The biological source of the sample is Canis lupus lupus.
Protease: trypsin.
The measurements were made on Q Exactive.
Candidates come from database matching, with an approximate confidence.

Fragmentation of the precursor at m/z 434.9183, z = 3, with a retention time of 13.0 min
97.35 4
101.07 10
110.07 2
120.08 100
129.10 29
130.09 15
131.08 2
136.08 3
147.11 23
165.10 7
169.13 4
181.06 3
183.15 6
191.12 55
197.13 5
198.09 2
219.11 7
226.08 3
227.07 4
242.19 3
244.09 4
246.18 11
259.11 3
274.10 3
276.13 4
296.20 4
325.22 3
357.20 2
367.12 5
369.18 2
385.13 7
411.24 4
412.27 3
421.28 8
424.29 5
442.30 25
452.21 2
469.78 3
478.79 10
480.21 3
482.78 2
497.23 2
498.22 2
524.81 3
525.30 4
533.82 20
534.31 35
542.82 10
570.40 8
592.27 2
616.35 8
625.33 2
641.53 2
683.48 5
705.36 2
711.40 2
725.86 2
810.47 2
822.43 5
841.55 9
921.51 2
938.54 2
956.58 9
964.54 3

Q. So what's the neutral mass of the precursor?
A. It comes to 1301.733 Da, via (m/z − 1.00728) × 3.

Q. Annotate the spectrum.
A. 147.11 is y1+ +K; 246.18 is y2+ +V; 442.30 is y4+ +PV; 570.40 is y5+ +K; 683.48 is y6+ +L; 841.55 is y8+ +GT; 421.28 is y8++; 956.58 is y9+ +D; 478.79 is y9++; 542.82 is y10++ +Q; 616.35 is y11++ +F; 411.24 is y11+++; 219.11 is b2+ +AF; 129.10 is y1-H2O+; 130.09 is y1-NH3+; 424.29 is y4-H2O+; 412.27 is y8-H2O++; 469.78 is y9-H2O++; 533.82 is y10-H2O++; 534.31 is y10-NH3++; 191.12 is a2+; 169.13 is PV-CO internal; 197.13 is PV internal; 242.19 is LK internal; 244.09 is QD internal; 274.10 is DGT internal; 276.13 is FQ internal; 296.20 is PVV internal; 325.22 is KPV internal; 101.07 is Imm-Q; 120.08 is Imm-F

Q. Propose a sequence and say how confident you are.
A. AFQDGTLKPVVK (0.99)